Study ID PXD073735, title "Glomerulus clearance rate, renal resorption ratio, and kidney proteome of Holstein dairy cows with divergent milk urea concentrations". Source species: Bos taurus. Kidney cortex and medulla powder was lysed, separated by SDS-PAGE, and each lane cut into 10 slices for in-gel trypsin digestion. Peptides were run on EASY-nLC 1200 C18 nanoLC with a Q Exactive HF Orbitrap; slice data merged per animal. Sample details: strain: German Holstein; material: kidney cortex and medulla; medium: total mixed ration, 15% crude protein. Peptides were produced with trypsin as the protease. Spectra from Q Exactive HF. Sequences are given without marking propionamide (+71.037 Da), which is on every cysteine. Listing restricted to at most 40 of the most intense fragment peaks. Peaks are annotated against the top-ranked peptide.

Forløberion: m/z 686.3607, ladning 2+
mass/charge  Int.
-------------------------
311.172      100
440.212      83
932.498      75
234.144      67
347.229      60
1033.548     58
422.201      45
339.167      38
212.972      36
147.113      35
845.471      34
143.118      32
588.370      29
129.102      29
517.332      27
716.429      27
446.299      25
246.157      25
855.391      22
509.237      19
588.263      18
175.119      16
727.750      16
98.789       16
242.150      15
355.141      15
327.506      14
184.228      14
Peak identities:
y1 147.113
y2 234.144
y3 347.229
y4 446.299
y5 517.332
y6 588.370
y7 716.429
y8 845.471
y9 932.498
y10 1033.548
b4 339.167
b5 440.212
b9 855.391
y1-H2O 129.102
b5-H2O 422.201
b6-H2O 509.237
a4 311.172
int. AAV 242.150
Assignment: [Gln->pyro-Glu]-QGGITSEQAAVISK (near certain, 99%)
Modified residues: cyclisation to pyroglutamate on the N-terminus
Calculated mass: 1370.7042 Da
Precursor error: +2.0 ppm
Intensity explained: 80%
Source protein: COMM domain-containing protein 1 (COMMD1, Q2M2T5)
Residues: 82-95
Protein's organism: Bos taurus
Precursor neutral mass: 1370.707 Da